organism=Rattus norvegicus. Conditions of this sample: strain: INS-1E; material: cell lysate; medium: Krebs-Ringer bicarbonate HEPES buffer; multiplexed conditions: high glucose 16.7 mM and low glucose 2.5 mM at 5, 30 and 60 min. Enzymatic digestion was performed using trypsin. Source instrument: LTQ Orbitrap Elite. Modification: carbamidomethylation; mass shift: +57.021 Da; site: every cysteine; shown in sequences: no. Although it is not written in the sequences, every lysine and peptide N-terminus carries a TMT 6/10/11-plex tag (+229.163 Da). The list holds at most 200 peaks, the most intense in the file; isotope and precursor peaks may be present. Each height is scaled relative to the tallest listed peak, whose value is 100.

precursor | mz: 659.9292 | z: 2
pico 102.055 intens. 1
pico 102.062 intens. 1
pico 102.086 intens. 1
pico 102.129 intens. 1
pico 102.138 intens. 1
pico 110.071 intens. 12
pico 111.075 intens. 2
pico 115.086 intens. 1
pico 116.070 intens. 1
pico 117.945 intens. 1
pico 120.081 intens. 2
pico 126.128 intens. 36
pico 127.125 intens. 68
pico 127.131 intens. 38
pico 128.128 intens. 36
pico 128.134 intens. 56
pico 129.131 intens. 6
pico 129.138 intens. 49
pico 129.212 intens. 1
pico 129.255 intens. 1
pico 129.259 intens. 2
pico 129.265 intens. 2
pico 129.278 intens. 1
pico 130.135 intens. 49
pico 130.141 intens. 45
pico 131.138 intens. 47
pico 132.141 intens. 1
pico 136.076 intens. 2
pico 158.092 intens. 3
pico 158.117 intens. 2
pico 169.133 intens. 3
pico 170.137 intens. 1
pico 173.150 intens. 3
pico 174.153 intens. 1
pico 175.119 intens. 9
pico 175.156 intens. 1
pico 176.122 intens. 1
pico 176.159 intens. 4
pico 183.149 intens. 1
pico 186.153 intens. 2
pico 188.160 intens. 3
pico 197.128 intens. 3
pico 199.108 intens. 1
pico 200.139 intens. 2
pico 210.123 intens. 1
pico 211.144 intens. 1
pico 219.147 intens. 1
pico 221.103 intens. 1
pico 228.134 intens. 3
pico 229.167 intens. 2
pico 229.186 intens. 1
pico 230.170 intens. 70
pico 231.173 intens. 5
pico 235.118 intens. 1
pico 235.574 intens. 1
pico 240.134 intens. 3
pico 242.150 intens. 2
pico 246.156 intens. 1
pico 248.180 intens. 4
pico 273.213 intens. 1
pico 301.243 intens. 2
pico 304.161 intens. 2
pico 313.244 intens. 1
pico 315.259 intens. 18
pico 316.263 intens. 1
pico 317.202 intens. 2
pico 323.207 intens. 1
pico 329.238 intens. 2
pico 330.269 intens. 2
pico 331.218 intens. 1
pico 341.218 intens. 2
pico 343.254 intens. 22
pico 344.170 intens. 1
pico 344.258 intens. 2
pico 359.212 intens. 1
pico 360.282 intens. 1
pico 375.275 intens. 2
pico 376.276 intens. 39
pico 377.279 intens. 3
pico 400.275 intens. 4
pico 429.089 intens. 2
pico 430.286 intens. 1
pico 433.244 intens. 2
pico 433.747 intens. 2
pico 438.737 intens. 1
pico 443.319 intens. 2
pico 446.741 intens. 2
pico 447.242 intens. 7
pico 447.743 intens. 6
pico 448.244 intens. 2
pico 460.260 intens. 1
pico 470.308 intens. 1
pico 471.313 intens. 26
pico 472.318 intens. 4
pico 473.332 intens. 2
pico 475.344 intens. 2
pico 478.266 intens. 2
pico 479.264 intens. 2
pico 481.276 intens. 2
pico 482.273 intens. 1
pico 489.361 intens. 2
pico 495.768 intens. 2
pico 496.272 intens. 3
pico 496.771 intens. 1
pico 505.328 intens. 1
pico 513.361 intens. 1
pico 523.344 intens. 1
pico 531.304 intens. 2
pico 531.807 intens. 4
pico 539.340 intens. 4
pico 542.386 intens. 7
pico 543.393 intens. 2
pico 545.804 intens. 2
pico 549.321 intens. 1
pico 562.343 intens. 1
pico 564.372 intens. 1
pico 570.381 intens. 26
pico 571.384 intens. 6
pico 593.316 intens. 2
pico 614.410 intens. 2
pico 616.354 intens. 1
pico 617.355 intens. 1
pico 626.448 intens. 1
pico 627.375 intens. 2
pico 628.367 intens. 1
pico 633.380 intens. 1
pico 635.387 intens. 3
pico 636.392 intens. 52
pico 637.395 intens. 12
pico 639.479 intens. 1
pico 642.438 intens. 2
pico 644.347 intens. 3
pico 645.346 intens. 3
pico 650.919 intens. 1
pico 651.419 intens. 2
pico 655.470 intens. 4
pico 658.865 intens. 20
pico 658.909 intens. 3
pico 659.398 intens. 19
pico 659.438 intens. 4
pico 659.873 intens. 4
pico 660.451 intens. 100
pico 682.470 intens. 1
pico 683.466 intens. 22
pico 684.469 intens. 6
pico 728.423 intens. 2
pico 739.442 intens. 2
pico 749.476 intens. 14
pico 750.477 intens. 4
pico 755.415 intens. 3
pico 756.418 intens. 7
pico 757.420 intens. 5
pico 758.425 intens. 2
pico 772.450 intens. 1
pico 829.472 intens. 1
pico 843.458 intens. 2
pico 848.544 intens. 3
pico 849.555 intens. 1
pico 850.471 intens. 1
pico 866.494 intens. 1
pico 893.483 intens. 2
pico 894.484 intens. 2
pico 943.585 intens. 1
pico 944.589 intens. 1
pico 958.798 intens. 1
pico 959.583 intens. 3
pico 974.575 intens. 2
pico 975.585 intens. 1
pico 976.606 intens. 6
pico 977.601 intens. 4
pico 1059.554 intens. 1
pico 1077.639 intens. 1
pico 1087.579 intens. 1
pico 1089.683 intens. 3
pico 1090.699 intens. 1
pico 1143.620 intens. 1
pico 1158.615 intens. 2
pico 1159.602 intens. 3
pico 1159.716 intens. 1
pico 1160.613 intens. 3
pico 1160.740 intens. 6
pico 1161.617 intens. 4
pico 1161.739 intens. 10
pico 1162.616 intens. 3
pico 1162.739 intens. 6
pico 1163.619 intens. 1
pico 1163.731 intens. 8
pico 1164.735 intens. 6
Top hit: IQVLPYK, probability 0.99
Modified residues: only the fixed ones
Chemical formula: C58[13C]8H109N11[15N]2O14
Precursor error: +0.9 ppm
Bonds covered: 6 of 6
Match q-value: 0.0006
Neutral mass: 1317.844 Da
Ions assigned: 230.170 = whole tag | 127.125 = tag reporter | 128.134 = tag reporter | 636.392 = y3 | 130.135 = tag reporter | 129.138 = tag reporter | 131.138 = tag reporter | 130.141 = tag reporter | 376.276 = y1 | 127.131 = tag reporter | 126.128 = tag reporter | 128.128 = tag reporter | 471.313 = b2 | 570.381 = b3 | 683.466 = b4 | 343.254 = b1 | 315.259 = a1 | 749.476 = y4 | 637.395 = y3 isotope | 542.386 = a3 | 976.606 = y6 | 684.469 = b4 isotope | 129.131 = tag reporter | 571.384 = b3 isotope | 231.173 = whole tag isotope | 539.340 = y2 | 472.318 = b2 isotope | 655.470 = a4 | 750.477 = y4 isotope | 977.601 = y6 isotope | 848.544 = y5 | 959.583 = y6-NH3 | 377.279 = y1 isotope | 228.134 = internal QV | 200.139 = internal QV-CO | 341.218 = internal QVL | 651.419 = parent-NH3 2+ | 443.319 = a2 | 344.258 = b1 isotope | 136.076 = imm Y | 543.393 = a3 isotope | 943.585 = b6 | 316.263 = a1 isotope | 183.149 = internal LP-CO | 211.144 = internal LP | 132.141 = tag reporter isotope | 849.555 = y5 isotope | 944.589 = b6 isotope | 650.919 = parent-H2O 2+